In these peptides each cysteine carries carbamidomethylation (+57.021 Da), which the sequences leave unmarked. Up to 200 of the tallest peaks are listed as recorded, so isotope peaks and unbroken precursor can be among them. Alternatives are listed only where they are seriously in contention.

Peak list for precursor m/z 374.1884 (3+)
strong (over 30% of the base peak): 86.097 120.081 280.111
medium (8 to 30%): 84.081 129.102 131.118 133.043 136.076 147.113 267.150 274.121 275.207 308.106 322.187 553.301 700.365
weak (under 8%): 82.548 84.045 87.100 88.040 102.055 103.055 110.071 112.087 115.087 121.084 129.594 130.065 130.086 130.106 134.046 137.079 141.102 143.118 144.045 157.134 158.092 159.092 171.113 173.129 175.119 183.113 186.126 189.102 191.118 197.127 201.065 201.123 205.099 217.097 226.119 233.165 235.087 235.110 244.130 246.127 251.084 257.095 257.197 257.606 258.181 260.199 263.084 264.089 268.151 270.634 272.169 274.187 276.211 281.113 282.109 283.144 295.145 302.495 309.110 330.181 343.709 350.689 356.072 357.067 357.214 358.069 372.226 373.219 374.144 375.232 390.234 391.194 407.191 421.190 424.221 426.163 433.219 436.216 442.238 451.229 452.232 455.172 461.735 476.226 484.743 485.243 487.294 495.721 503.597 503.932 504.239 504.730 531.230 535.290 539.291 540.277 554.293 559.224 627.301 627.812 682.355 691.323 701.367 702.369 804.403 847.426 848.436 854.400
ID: LCFFYN[+0.9840]KK
Conf.: 0.99
PTMs: deamidation on N6
Chemical formula: C54H77N11O13S
Intensity explained: 69%
Bond coverage: 7 of 7
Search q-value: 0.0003
Protein: Afamin (AFM, P43652)
Observed mass: 1119.543 Da
Residues whose order the peaks leave open: none
Ions assigned: imm F = 120.081 | imm L/I = 86.097 | int CF-CO = 280.111 | y1-H2O = 129.102 | y2 = 275.207 | imm Y = 136.076 | y5 = 700.365 | imm K-NH3 = 84.081 | y4 = 553.301 | y1 = 147.113 | int FF-CO = 267.150 | imm C(cam) = 133.043 | b2 = 274.121 | int CF = 308.106 | y3 = 390.234 | imm F iso1 = 121.084 | y5 iso1 = 701.367 | int N[+0.9840]K = 244.130 | y1-NH3 = 130.086 | int CFF = 455.172 | b3 = 421.190 | imm L/I iso1 = 87.100 | y2-NH3++ = 129.594 | int FYN[+0.9840] = 426.163 | int CF-CO iso1 = 281.113 | y7++ = 504.239 | y6 = 847.426 | y2-H2O = 257.197 | y2 iso1 = 276.211 | int FF = 295.145 | y3-H2O = 372.226 | int YN[+0.9840]K = 407.191 | y6++ = 424.221 | a2 = 246.127 | y5 iso2 = 702.369 | y6 iso1 = 848.436 | y7-NH3++ = 495.721 | y5++ = 350.689 | y4-H2O = 535.290 | y2-NH3 = 258.181 | int CF iso1 = 309.110 | int FF-CO iso1 = 268.151 | imm C(cam) iso1 = 134.046 | imm Y iso1 = 137.079

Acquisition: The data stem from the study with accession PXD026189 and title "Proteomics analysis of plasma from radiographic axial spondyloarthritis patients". The sample derives from Homo sapiens. Sample conditions: material: depleted plasma; treatment: adalimumab; clinical group: axial spondyloarthritis, non-responder. Proteolysis: trypsin. Instrument for these spectra: Q Exactive HF.